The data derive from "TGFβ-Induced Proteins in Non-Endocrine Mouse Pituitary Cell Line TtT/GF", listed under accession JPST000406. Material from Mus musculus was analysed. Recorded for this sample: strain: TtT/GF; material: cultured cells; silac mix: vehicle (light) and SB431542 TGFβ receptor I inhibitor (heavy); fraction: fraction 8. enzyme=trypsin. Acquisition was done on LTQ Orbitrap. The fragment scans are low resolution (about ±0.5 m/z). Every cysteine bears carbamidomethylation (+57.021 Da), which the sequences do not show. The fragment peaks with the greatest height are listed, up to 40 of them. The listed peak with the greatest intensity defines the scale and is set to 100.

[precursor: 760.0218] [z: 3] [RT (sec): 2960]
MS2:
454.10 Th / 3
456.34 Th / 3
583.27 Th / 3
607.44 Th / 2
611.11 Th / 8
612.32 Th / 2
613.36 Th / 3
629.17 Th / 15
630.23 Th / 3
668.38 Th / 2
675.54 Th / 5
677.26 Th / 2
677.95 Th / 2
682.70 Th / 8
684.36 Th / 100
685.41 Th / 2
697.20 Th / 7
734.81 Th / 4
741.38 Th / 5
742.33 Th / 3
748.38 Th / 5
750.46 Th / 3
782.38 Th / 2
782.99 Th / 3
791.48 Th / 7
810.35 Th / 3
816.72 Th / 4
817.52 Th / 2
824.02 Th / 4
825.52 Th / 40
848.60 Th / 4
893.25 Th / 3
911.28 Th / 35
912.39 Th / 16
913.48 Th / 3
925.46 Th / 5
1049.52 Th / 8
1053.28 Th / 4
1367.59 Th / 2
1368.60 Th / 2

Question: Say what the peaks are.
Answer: 454.10 [y3 +CLR[Label:13C(6)]] | 583.27 [y4 +E] | 697.20 [y5 +N] | 810.35 [y6 +I] | 1053.28 [y8 +QD] | 1367.59 [y11 +PGC] | 684.36 [y11++] | 748.38 [y12++ +Q] | 825.52 [y14++ +PG] | 629.17 [b6] | 911.28 [b9 +PGQ] | 613.36 [b12++ +PGC] | 734.81 [b14++ +QD] | 791.48 [b15++ +I] | 1049.52 [b19++] | 611.11 [b6-H2O] | 893.25 [b9-H2O] | 630.23 [b6 iso1] | 912.39 [b9 iso1] | 1368.60 [y11 iso1]

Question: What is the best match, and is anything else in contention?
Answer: SGFHTVPGQPGCQDINECLR[Label:13C(6)] - very high, 99%

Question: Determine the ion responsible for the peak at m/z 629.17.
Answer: That peak, m/z 629.17, is b6: the first 6 residues (SGFHTV), charge 1+.

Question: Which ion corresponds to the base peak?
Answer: The m/z 684.36 peak is y11++, meaning the last 11 residues (PGCQDINECLR), charge 2+.